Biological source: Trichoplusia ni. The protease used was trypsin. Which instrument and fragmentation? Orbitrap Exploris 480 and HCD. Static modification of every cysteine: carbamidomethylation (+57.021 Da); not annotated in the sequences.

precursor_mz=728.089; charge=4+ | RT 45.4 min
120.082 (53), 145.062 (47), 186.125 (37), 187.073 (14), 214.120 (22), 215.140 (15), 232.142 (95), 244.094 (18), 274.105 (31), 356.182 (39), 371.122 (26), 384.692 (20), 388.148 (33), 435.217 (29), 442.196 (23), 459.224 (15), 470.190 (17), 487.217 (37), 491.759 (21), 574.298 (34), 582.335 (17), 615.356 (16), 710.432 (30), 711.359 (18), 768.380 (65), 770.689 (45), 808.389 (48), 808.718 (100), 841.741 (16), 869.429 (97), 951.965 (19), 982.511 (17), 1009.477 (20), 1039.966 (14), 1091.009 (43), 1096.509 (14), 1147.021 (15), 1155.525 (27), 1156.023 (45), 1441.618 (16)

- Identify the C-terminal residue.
  R = arginine.

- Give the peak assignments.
  232.142 y2 +GR, 574.298 y5 +NID, 711.359 y6 +H, 356.182 y6^2, 768.380 y7 +G, 384.692 y7^2, 869.429 y8 +T, 435.217 y8^2, 982.511 y9 +I, 491.759 y9^2, 951.965 y17^2, 1009.477 y18^2 +D, 1091.009 y19^2 +Y, 1155.525 y20^2 +E, 770.689 y20^3, 808.389 y21^3 +I, 145.062 b2 +SG, 274.105 b3 +E, 388.148 b4 +N, 487.217 b5 +V, 1147.021 y20-NH3^2, 371.122 b4-NH3, 470.190 b5-NH3, 459.224 a5, 186.125 internal-NV-CO, 187.073 internal-GE, 214.120 internal-NV, 215.140 internal-IT, 244.094 internal-EN, 120.082 imm F, 808.718 y21^3 M+1, 1156.023 y20^2 M+1

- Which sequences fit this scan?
  SGENVIEYDVSRNDDSFITGHNIDGR
Confidence: 99%

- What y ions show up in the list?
  y2, y5, y6, y7, y8, y9, y17, y18, y19, y20 and y21.

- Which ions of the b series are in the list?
  b2, b3, b4 and b5.

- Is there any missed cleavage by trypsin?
  1, after R12.